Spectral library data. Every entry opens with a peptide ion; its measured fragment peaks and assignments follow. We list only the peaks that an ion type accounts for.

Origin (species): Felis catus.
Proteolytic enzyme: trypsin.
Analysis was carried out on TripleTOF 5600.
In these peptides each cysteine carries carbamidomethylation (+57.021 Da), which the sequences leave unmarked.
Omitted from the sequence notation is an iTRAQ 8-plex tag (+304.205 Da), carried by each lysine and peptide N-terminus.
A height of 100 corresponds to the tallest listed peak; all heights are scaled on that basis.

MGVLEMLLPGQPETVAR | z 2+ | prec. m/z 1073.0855
175.118 16 y(1)+
436.250 32 b(1)+
493.272 18 b(2)+
564.337 9 a(3)+
592.337 35 b(3)+
672.369 25 y(6)+
705.435 12 b(4)+
834.481 28 b(5)+
954.499 100 y(9)+
965.504 11 b(6)+
1067.581 24 y(10)+
1078.587 30 b(7)+
1180.670 23 y(11)+
1191.681 36 b(8)+
1311.688 14 y(12)+
1440.750 9 y(13)+
Estimated confidence: secure, 99%

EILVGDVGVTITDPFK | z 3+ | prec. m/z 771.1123
305.211 36 cleaved tag
434.254 40 b(1)+
451.316 100 y(1)+
547.336 48 b(2)+
660.421 46 b(3)+
695.433 99 y(3)+
759.493 28 b(4)+
911.511 25 y(5)+
931.542 34 b(6)+
1030.620 16 b(7)+
1087.651 23 b(8)+
Estimated confidence: secure, 99%

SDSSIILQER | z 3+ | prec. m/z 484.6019
158.093 16 y(1)-NH3+
175.120 42 y(1)+
199.182 15 int(II-CO)
227.177 8 int(II)
242.149 11 int(LQ)
287.135 9 y(2)-NH3+
304.164 11 y(2)+
305.210 19 cleaved tag
392.244 19 b(1)+
415.195 12 y(3)-NH3+
432.219 47 y(3)+
507.267 64 b(2)+
528.273 7 y(4)-NH3+
545.305 100 y(4)+
576.288 19 b(3)-H2O+
594.299 19 b(3)+
653.341 18 a(4)+
658.385 96 y(5)+
663.324 74 b(4)-H2O+
681.333 37 b(4)+
771.474 11 y(6)+
776.394 7 b(5)-H2O+
794.408 13 b(5)+
Estimated confidence: secure, 99%